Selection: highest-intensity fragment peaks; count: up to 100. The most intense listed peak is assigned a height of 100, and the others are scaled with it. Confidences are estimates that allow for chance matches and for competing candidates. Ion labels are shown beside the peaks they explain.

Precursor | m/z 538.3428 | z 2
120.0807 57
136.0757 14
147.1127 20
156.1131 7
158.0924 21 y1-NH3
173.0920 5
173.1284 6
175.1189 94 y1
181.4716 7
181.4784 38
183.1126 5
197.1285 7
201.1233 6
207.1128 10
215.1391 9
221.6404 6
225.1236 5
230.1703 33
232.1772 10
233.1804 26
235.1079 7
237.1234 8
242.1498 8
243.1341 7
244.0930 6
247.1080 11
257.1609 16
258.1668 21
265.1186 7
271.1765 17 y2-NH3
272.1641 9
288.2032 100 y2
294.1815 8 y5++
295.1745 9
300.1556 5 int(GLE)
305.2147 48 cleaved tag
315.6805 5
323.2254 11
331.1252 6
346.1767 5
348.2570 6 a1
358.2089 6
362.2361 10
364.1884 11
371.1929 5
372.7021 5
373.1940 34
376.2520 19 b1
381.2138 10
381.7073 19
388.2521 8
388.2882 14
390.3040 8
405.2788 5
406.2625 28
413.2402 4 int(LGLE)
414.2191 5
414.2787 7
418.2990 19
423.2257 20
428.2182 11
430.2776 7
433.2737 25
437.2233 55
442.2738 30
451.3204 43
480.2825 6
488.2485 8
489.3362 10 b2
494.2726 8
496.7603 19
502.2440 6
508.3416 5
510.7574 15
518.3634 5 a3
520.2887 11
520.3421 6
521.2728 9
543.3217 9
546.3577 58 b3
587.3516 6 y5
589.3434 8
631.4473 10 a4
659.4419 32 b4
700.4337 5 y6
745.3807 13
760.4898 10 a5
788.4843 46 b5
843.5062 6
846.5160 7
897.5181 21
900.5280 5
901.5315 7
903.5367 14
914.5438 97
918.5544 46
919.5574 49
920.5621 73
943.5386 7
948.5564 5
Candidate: (+304.21)-ALGLELR
Match probability: 90%
Other contenders: none found
Modifications: a TMTpro tag on the N-terminus | Formula: C42[13C]7H87N11[15N]2O13 | Monoisotopic mass: 1074.6722 Da | Mass error: -1.1 ppm | Bonds covered: 6 of 6

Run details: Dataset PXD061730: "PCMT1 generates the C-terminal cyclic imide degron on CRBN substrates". The study covers Homo sapiens and Mus musculus. Sample conditions: run type: fraction series; material: hippocampus; tmt channels: wild type and Crbn knockout mice (4 each); fraction: 14. The digestion used trypsin. Acquired on Orbitrap Eclipse with HCD.